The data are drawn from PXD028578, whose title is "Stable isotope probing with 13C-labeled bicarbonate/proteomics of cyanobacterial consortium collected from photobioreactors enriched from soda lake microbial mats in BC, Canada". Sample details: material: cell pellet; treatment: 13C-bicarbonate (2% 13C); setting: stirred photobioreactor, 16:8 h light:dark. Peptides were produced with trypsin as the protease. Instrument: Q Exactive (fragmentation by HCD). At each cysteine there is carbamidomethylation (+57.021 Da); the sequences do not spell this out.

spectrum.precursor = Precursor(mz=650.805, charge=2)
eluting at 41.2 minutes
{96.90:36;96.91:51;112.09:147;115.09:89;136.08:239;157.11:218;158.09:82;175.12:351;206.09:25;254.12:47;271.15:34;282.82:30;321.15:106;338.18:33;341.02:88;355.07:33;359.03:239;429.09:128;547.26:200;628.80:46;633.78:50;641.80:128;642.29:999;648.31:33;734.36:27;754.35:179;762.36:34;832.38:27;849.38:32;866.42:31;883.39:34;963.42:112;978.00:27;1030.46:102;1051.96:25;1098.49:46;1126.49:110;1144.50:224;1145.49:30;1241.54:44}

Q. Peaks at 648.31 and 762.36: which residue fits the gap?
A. Subtraction gives 114.05, which matches the residue mass of asparagine (N) (114.04).

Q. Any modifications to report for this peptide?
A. No reportable modification.

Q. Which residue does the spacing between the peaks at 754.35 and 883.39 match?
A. The gap equals 129.04 and corresponds to glutamate (E), which has a residue mass of 129.04.

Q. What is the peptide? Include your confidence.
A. RNFETNSNYR
Estimated probability: 0.99

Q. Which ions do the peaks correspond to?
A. 642.29 is p-NH3++, 175.12 is y1, 136.08 is imm. Y, 1144.50 is y9, 157.11 is y1-H2O, 547.26 is b4, 754.35 is y6, 112.09 is imm. R-NH3, 641.80 is p-H2O++, 963.42 is b8, 1126.49 is b9, 321.15 is y2-NH3, 1030.46 is y8, 158.09 is y1-NH3, 254.12 is b2-NH3, 1098.49 is a9, 271.15 is b2, 883.39 is y7, 762.36 is b6, 338.18 is y2, 648.31 is b5, 849.38 is b7, 734.36 is a6

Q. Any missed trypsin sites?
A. 1 left uncut: after R1.

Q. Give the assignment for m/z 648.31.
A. The ion b5 gives the peak at m/z 648.31; it corresponds to the first 5 residues (RNFET), charge 1+.